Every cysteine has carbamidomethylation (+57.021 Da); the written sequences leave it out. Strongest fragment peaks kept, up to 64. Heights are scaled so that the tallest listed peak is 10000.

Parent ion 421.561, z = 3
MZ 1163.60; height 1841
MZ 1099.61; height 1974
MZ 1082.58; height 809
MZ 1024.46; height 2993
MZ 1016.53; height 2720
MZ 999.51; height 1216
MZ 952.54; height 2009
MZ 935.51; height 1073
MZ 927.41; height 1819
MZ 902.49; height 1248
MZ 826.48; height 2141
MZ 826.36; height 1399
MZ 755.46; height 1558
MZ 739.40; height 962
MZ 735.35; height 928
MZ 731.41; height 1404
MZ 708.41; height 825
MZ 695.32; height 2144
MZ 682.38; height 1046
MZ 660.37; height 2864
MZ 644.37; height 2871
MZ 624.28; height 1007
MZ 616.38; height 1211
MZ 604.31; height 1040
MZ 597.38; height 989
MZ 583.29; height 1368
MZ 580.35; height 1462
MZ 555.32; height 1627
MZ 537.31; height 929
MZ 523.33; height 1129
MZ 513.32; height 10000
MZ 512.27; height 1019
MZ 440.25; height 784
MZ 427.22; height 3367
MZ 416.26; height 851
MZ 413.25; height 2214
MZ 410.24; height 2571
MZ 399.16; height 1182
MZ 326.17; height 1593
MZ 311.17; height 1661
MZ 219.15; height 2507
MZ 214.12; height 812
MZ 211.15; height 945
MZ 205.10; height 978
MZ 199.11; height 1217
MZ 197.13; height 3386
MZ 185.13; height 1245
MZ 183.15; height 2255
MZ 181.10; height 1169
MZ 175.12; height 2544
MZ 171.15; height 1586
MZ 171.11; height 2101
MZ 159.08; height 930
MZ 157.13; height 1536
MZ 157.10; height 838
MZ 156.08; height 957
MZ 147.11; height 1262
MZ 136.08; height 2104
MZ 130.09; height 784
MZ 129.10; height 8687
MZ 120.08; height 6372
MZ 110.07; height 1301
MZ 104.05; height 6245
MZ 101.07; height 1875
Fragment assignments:
y1 +R: 175.12
y4 +GAL: 416.26
y5 +P: 513.32
y7 +NK: 755.46
y8 +M(+15.99): 902.49
y9 +N: 1016.53
y10 +F: 1163.60
y9-CH4SO: 952.54
y9-NH3: 999.51
y10-CH4SO: 1099.61
a2: 219.15
imm(M): 104.05
imm(F): 120.08
Best match: VFNM(+15.99)NKPGALR - 99%
Modifications: oxidation on M4
Share of listed intensity explained: 33%
Backbone bonds with an ion: 7 of 10
Taxon: Enterobacter cloacae
Residues whose order the peaks leave open: N5-K6, G8-L10

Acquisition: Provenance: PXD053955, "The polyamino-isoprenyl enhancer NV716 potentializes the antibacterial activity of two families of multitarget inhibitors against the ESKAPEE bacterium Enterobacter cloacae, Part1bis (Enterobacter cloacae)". Source species: Enterobacter cloacae. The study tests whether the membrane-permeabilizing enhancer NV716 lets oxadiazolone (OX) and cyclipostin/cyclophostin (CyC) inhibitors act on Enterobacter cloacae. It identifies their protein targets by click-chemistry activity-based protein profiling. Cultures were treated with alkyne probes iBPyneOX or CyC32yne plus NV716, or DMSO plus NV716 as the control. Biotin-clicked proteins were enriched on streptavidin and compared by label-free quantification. Proteolytic enzyme: trypsin. Data acquired on Q Exactive Plus. Fragment m/z values are singly charged equivalents where a charge could be assigned, and as recorded otherwise.